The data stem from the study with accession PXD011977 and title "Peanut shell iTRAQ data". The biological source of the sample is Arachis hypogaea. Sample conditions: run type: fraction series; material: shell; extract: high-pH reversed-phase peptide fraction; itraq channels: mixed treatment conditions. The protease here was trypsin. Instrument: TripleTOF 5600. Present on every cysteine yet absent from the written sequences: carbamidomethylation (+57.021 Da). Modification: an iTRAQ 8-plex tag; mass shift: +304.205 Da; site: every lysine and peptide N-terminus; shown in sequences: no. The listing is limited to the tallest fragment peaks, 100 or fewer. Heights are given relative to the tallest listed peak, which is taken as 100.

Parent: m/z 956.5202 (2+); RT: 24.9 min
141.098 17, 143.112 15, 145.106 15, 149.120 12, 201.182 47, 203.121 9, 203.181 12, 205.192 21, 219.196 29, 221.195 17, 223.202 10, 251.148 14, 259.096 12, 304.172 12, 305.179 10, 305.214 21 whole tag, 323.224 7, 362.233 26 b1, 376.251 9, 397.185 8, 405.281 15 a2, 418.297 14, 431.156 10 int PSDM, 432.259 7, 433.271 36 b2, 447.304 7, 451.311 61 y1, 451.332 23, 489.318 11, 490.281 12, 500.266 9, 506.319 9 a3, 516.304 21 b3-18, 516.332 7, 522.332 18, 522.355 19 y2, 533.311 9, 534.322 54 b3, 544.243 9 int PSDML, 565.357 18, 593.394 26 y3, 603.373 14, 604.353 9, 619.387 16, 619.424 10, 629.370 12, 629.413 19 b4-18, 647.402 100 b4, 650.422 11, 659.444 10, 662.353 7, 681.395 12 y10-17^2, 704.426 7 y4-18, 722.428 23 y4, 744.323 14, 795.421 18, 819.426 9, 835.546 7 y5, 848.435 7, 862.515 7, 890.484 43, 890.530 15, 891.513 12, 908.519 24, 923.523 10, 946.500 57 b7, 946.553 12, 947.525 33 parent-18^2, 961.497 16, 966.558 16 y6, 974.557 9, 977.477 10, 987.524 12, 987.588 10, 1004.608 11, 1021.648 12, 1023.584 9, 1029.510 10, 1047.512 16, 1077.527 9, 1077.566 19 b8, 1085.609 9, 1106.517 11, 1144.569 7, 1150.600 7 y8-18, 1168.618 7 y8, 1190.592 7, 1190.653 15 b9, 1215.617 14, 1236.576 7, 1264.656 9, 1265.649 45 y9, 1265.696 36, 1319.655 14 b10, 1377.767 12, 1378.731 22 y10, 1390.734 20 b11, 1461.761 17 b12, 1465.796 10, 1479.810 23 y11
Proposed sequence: GATLPSDMLEAAK
Certainty: 99%
Modified residues: only the fixed ones; Theoretical neutral mass: 1911.0597 Da; Explained intensity: 46%; Cleavages seen: 11 of 12